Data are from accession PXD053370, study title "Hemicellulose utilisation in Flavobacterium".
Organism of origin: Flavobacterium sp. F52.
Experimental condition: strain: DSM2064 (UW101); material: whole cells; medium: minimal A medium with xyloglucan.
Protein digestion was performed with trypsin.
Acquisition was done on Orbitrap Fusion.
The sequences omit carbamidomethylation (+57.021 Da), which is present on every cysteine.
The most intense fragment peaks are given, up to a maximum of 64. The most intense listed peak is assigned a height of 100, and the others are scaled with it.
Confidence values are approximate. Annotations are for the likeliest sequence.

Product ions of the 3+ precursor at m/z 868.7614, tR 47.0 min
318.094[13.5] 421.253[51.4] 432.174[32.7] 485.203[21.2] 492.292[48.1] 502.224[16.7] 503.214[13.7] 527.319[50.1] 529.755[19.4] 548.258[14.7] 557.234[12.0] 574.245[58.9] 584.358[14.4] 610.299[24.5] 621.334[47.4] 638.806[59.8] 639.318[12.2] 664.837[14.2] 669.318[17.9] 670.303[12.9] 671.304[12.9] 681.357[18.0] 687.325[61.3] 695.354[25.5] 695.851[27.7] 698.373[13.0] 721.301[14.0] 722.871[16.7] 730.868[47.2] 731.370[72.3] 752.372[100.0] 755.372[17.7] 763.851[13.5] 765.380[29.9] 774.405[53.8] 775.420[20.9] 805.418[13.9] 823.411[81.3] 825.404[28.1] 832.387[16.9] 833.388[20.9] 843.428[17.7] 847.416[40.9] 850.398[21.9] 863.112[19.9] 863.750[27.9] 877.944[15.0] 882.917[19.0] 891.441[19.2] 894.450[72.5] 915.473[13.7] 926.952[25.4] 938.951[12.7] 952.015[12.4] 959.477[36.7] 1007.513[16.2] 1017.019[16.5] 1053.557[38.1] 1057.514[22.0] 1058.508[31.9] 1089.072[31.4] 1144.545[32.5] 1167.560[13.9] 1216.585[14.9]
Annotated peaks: y3 at 421.253 | y4 at 492.292 | y5 at 621.334 | y6 at 752.372 | y7 at 823.411 | y8 at 894.450 | y9 at 1057.514 | y10 at 1144.545 | y12++ at 664.837 | y16++ at 877.944 | y17++ at 959.477 | b4 at 432.174 | b5 at 503.214 | b6 at 574.245 | b7 at 687.325 | b8 at 850.398 | y18-NH3++ at 1007.513 | b5-H2O at 485.203 | b7-H2O at 669.318 | b7-NH3 at 670.303 | b8-H2O at 832.387
ID: NSETAALYQQLGLASYAAMEAFVR (0.99)
Calculated mass: 2603.2690 Da
Share of listed intensity explained: 43%
Bond coverage: 14 of 23
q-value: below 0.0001
Neutral mass: 2603.262 Da